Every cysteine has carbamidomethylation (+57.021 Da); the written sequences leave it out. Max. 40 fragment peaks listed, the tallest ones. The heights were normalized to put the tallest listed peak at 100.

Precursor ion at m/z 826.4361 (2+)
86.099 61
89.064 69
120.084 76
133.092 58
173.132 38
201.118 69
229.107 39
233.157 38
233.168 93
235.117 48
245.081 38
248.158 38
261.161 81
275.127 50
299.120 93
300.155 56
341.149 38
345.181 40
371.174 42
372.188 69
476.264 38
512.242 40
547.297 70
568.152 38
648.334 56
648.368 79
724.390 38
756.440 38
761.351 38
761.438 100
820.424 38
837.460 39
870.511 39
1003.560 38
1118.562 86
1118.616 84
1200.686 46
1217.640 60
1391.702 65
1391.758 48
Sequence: LFSSVN(deam)EIITAIDTK - 0.98
Calculated monoisotopic mass: 1650.8716 Da
Precursor mass error: -8.5 ppm
Explained intensity: 41%
Bond coverage: 9 of 14
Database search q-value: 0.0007
Protein match: Bifunctional DNA-directed RNA polymerase subunit beta-beta' (rpoBC, O25806)
Residues: 1915-1929
Peak annotations: 248.158 y2 | 476.264 y4 | 547.297 y5 | 648.368 y6 | 761.438 y7 | 1003.560 y9 | 1118.616 y10 | 1217.640 y11 | 1391.702 y13 | 261.161 b2 | 345.181 y3-H2O | 233.168 a2 | 300.155 AID internal | 86.099 imm(L/I)

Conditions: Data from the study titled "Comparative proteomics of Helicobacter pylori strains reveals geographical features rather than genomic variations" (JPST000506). Sample details: organism: Helicobacter pylori. Protease for the digest: trypsin.